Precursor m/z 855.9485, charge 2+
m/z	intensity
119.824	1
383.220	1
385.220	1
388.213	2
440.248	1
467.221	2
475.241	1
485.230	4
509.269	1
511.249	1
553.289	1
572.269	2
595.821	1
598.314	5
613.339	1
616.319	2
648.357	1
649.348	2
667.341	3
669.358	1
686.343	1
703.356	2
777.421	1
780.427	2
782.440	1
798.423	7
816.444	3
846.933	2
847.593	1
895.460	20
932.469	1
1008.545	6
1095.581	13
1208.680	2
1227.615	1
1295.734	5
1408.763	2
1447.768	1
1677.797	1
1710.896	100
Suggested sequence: ASSGLSISLPEGQVTHK
Estimated confidence: 0.99
Formula: C73H123N21O26 | Precursor mass error: -7.2 ppm | Share of listed intensity explained: 84% | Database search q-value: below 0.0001 | From protein: PH domain-containing protein (PDIGIT_LOCUS4381, A0A9W4XH08) | Taxon: Periconia digitata | Precursor neutral mass: 1709.882 Da
Peak assignments:
m/z 385.220: y3
m/z 669.358: y6
m/z 798.423: y7
m/z 895.460: y8
m/z 1008.545: y9
m/z 1095.581: y10
m/z 1208.680: y11
m/z 648.357: y12²⁺
m/z 1408.763: y13
m/z 616.319: b7
m/z 703.356: b8
m/z 816.444: b9
m/z 1227.615: b13
m/z 595.821: y11-H2O²⁺
m/z 1447.768: y14-H2O
m/z 485.230: b6-H2O
m/z 598.314: b7-H2O
m/z 846.933: p-H2O²⁺
m/z 1710.896: p
m/z 511.249: int(PEGQV)

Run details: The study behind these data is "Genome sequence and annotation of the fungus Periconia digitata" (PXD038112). In terms of species, the sample is from Periconia digitata. Recorded for this sample: strain: Y3 (CNCM I-4278); material: mycelium. enzyme=trypsin. The mass spectrometer was timsTOF Pro.